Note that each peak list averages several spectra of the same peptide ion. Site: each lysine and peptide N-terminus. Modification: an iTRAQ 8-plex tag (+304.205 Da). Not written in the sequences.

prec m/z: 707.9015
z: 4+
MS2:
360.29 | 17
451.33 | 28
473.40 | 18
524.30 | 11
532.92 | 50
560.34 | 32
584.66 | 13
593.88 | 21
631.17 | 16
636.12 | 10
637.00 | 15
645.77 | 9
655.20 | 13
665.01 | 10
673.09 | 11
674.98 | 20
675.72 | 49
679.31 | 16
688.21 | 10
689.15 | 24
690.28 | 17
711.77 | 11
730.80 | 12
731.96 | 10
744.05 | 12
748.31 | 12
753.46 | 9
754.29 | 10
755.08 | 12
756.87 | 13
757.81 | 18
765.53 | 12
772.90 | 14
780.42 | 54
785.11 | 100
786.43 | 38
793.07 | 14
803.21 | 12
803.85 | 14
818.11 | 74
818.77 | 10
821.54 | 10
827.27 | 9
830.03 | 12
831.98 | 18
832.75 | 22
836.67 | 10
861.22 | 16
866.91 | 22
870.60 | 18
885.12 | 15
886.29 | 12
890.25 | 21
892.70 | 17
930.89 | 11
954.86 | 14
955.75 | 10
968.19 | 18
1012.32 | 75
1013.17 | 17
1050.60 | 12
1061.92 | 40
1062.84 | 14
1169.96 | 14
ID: VLDKPFLM[Oxidation]PIEDVFSIQGR [0.99]
Modifications: oxidation on M8; Calculated mass: 2827.5767 Da; Bond coverage: 11 of 18; Species: Arabidopsis thaliana; Stretches of unproven order: V1-K4, P5-F6, P9-I10, Q17-R19
Assigned peaks: 785.11 -> b8^2+ | 1012.32 -> b12^2+ | 532.92 -> b4^2+ | 1061.92 -> b13^2+ | 560.34 -> y5 | 890.25 -> b10^2+ | 473.40 -> y4 | 360.29 -> y3 | 631.17 -> y11^2+ | 954.86 -> b11^2+ | 655.20 -> b6^2+ | 1050.60 -> y9 | 711.77 -> b7^2+

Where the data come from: Sampled organism(s): Arabidopsis thaliana. Note that fragmentation was by CID. Low-resolution MS/MS; allow 0.5 m/z on fragment masses.